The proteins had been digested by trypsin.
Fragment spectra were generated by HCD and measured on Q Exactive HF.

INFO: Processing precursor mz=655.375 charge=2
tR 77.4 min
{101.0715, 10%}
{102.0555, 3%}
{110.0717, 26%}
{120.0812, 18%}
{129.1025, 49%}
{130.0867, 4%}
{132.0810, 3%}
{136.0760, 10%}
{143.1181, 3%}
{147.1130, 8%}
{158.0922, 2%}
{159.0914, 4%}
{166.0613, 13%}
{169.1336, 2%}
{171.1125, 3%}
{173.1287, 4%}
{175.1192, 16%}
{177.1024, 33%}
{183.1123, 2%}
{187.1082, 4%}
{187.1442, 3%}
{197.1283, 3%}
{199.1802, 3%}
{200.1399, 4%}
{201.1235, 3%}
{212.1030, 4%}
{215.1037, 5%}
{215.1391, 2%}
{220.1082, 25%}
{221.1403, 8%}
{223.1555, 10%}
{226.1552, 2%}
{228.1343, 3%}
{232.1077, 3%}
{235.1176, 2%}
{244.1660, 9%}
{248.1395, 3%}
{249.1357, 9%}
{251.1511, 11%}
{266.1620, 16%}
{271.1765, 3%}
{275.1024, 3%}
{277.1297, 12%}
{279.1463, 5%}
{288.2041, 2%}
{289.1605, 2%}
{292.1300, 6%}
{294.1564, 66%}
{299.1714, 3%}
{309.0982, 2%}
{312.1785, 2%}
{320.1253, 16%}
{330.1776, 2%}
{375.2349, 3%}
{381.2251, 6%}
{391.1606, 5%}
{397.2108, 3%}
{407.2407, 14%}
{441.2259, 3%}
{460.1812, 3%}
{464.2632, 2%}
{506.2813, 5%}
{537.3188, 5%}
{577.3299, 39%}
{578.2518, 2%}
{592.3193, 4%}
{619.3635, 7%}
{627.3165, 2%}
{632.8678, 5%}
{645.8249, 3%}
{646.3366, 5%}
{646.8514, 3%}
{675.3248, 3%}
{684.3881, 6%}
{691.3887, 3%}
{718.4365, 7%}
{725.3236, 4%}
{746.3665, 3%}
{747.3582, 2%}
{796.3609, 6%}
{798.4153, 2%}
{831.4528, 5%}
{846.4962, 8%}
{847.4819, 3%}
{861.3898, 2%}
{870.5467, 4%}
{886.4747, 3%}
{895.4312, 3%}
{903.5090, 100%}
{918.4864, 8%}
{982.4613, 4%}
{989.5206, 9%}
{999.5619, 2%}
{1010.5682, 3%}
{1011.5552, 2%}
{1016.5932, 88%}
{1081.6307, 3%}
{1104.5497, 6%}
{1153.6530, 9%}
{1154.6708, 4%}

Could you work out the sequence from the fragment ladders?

Given a precursor m/z of 655.375 and a charge of 2+, the neutral mass equals 1308.735 Da.

The y series goes from the C-terminus, and its starting value is water plus a proton (19.018):
y1 175.1192: +156.1014 = R
y2 288.2041: +113.0849 = L/I
y3 375.2349: +87.0308 = S
y4 506.2813: +131.0464 = M
y5 619.3635: +113.0822 = L/I
y6 718.4365: +99.0730 = V
y7 846.4962: +128.0597 = Q
y8 903.5090: +57.0128 = G
y9 1016.5932: +113.0842 = L/I
y10 1153.6530: +137.0598 = H
Going from the last y ion to the whole peptide (MH+): 156.09 = V with the terminal +57.02

b ladder from the N-terminus, baseline proton = 1.007:
b2 294.1564: +293.1491 = a gap that may be H + R (this step gives no order)
b3 407.2407: +113.0843 = L/I
b4 464.2632: +57.0225 = G
b5 592.3193: +128.0561 = Q
b6 691.3887: +99.0694 = V

For the matched peptide, [Carbamidomethyl]-VHIGQVIMSIR, the calculated mass is 1308.734 Da. The masses do not tell L from I, so that choice is not read from the ladders.

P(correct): 0.85
Fragment annotation: imm(Q) (101.0715); imm(H) (110.0717); a(1) (129.1025); int(IG-28) (143.1181); y(1)-17 (158.0922); int(IG) (171.1125); int(SI-28) (173.1287); y(1) (175.1192); int(SI-18) (183.1123); int(QV-28) (200.1399); int(SI) (201.1235); int(HI-28) (223.1555); int(QV) (228.1343); int(HI) (251.1511); a(2) (266.1620); y(2)-17 (271.1765); y(2) (288.2041); b(2) (294.1564); int(IGQ) (299.1714); y(3) (375.2349); b(3) (407.2407); b(4) (464.2632); y(4) (506.2813); y(10)^2+ (577.3299); b(5) (592.3193); y(5) (619.3635); b(6) (691.3887); y(6) (718.4365); y(7) (846.4962); y(8)-17 (886.4747); y(8) (903.5090); b(8)-17 (918.4864); y(9)-17 (999.5619); y(9) (1016.5932); y(10) (1153.6530)